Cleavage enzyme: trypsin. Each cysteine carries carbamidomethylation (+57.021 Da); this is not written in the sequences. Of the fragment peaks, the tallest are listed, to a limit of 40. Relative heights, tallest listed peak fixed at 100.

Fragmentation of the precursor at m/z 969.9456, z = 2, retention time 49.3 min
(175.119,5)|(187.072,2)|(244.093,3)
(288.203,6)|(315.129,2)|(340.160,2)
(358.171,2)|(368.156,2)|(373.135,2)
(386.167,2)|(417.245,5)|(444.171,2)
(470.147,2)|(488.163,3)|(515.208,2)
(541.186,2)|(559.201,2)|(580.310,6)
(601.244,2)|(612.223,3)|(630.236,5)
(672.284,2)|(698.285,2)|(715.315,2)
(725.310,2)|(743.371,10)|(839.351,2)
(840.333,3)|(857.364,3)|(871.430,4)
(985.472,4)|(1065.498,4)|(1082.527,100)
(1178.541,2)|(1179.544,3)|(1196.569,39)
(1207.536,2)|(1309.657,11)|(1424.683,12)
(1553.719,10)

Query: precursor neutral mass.
Take the m/z, subtract 1.00728, multiply what remains by 2, and you get 1937.877 Da.

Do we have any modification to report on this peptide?
Negative.

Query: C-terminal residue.
Residue: arginine (R).

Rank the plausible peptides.
AAGGEEDLNPNQYYEIR - 99%

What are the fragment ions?
- y1, 175.119
- int. GE, 187.072
- int. GGE, 244.093
- y2, 288.203
- int. AGGE, 315.129
- int. PNQ, 340.160
- a5, 358.171
- b5-H2O, 368.156
- int. GGEE, 373.135
- b5, 386.167
- y3, 417.245
- b6, 515.208
- y4, 580.310
- b7-H2O, 612.223
- b7, 630.236
- b8-H2O, 725.310
- y5, 743.371
- b9-H2O, 839.351
- b9-NH3, 840.333
- b9, 857.364
- y6, 871.430
- y7, 985.472
- y8-NH3, 1065.498
- y8, 1082.527
- y9-NH3, 1179.544
- y9, 1196.569
- y10, 1309.657
- y11, 1424.683
- y12, 1553.719

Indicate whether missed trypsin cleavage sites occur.
Missed cleavages: none.

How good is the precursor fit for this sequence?
The m/z should be 969.9450 in theory, so the error is +0.6 ppm.

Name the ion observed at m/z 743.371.
m/z 743.371: y5, the last 5 residues (YYEIR), charge 1+.

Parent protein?
lysine--tRNA ligase (SMACR_01083, A0A8S8ZWU0), residues 66 to 82.